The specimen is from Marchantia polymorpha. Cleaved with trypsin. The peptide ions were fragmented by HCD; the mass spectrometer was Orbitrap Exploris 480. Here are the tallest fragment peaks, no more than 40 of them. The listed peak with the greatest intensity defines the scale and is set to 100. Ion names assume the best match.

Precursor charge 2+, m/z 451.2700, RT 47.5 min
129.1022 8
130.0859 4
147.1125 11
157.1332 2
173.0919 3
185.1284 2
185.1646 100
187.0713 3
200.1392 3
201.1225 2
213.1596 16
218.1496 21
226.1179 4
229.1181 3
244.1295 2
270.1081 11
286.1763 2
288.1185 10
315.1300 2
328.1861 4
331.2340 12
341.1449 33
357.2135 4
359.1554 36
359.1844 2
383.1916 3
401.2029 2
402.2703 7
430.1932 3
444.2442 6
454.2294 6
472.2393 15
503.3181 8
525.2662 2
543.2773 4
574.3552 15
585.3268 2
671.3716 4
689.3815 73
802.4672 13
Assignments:
y1-H2O: 129.1022
y1-NH3: 130.0859
y1: 147.1125
int AI-CO: 157.1332
int AT: 173.0919
int AI: 185.1284
a2: 185.1646
int DA: 187.0713
y2-H2O: 200.1392
y2-NH3: 201.1225
b2: 213.1596
y2: 218.1496
int ATA-H2O: 226.1179
int ID: 229.1181
int ATA: 244.1295
int DAT-H2O: 270.1081
int TAI: 286.1763
int DAT: 288.1185
b3: 328.1861
y3: 331.2340
int ATAI: 357.2135
int DATA: 359.1554
int IDAT: 401.2029
y4: 402.2703
y5: 503.3181
y6: 574.3552
y7-H2O: 671.3716
y7: 689.3815
y8: 802.4672
Possible peptides:
1. VIDATAIAK (prob. 99%)
Mods: none; Molecular formula: C40H72N10O13; Backbone bonds with an ion: 8 of 8; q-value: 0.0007; Order taken from the database: none